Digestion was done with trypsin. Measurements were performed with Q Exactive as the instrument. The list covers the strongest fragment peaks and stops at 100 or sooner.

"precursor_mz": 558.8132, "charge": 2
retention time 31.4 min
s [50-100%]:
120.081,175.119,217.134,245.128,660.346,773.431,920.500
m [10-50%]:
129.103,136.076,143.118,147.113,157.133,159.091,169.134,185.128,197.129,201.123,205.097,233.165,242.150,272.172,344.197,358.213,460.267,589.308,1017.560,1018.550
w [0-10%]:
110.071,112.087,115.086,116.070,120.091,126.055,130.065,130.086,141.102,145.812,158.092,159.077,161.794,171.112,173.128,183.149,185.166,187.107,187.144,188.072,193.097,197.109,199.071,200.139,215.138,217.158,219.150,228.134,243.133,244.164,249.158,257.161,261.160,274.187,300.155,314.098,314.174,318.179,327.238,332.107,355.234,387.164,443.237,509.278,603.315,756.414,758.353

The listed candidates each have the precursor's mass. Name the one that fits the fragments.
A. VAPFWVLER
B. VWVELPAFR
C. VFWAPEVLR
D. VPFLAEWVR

Candidate D. Matching b and y ions: 4 for A, 3 for B, 3 for C and 11 for D.

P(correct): 99%
Annotation: imm. R-NH3 at 112.087, imm. F at 120.081, internal-LA-CO at 157.133, y1-NH3 at 158.092, imm. W at 159.091, a2 at 169.134, y1 at 175.119, internal-LA at 185.128, b2 at 197.129, internal-PF-CO at 217.134, internal-FL-CO at 233.165, internal-PF at 245.128, y2-NH3 at 257.161, internal-FL at 261.160, y2 at 274.187, b3 at 344.197, internal-PFL at 358.213, internal-AEW at 387.164, y3-NH3 at 443.237, y3 at 460.267, y8(2+) at 509.278, y4 at 589.308, y5 at 660.346, y6 at 773.431, y7 at 920.500, y8 at 1017.560